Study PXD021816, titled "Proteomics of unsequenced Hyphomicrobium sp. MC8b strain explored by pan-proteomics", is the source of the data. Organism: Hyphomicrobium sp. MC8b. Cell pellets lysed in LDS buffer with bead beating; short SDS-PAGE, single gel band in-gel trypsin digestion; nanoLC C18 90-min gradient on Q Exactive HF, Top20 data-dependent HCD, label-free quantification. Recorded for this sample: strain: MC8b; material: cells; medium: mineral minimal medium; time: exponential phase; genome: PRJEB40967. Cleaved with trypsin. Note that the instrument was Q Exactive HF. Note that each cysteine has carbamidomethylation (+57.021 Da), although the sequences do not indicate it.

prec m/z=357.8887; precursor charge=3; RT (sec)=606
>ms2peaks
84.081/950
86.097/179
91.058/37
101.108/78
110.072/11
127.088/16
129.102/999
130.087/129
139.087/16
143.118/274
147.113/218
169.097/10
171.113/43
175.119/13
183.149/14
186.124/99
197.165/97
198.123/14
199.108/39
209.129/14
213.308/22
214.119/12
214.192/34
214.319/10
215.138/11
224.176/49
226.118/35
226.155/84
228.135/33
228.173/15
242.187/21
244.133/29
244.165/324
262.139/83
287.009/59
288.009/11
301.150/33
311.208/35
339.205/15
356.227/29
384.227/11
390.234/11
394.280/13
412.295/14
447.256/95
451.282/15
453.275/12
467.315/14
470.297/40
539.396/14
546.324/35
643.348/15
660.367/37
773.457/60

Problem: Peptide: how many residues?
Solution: 10 residues long.

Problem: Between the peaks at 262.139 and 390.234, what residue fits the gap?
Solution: Gap of 128.095 observed, consistent with residue mass 128.095 for lysine (K).

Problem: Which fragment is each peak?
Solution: 147.113 y1 +K, 262.139 y2 +D, 390.234 y3 +K, 447.256 y4 +G, 546.324 y5 +V, 660.367 y6 +N, 773.457 y7 +L, 171.113 b2 +AV, 412.295 b4 +KL, 129.102 y1-H2O, 130.087 y1-NH3, 394.280 b4-H2O, 143.118 a2, 301.150 GKD internal, 356.227 KLN internal, 384.227 LNVG internal, 84.081 immonium K-NH3, 86.097 immonium L/I, 101.108 immonium K

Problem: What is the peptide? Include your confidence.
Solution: AVKLNVGKDK
Estimated confidence: high